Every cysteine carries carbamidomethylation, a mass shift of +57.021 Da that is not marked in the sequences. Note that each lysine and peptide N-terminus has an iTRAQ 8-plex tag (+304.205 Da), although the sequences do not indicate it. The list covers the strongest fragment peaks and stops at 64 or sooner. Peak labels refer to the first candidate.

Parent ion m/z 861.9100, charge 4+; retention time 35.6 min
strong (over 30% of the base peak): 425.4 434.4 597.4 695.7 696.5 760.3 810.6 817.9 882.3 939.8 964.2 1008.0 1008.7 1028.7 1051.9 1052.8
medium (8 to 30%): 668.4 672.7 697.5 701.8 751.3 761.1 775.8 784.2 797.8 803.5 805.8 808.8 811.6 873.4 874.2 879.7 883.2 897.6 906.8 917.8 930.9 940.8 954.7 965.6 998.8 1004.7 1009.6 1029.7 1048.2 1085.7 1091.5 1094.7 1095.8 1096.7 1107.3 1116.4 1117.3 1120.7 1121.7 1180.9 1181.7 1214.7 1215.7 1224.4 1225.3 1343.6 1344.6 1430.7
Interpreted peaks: {"y(15)^2": 939.8, "y(12)^2": 760.3, "y(17)^2": 1051.9, "y(3)": 425.4, "b(15)^2": 1028.7, "y(14)^2": 882.3, "b(2)": 597.4, "y(13)^2": 817.9, "b(14)^2": 964.2, "b(1)": 434.4, "b(4)": 810.6, "y(20)^2": 1224.4, "y(16)^3 or b(9)^2": 672.7, "y(9)": 1120.7, "y(18)^2": 1116.4, "b(9)": 1343.6, "y(18)-H2O^2": 1107.3, "b(10)": 1430.7, "y(25)^3": 1004.7, "b(5) or b(13)-H2O^2": 897.6, "y(17)^3": 701.8, "y(19)^2": 1180.9, "y(5)": 668.4, "b(4) iso1": 811.6, "y(9) iso1": 1121.7, "b(7)": 1085.7, "b(8)": 1214.7, "b(9) iso1": 1344.6, "b(13)^2": 906.8}
Potential peptides:
* EYVNSTSEESHDEDEIRPVQQQDLHR, 99%
Precursor error: -0.7 ppm
Explained intensity: 51%
Cleavages seen: 16 of 25
Neutral mass: 3443.611 Da
Order not fixed by the main ion series: V3-N4, S5-T6, I16-R17, P18-Q21, Q22-D23, L24-R26

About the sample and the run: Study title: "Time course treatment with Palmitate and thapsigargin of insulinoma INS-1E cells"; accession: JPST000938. Derived from Rattus rattus. Conditions of this sample: material: INS-1E insulinoma cells; strain: INS-1E. Proteolytic enzyme: trypsin. MS instrument: LTQ Orbitrap Velos | fragmentation: CID. Low-resolution MS/MS; allow 0.5 m/z on fragment masses.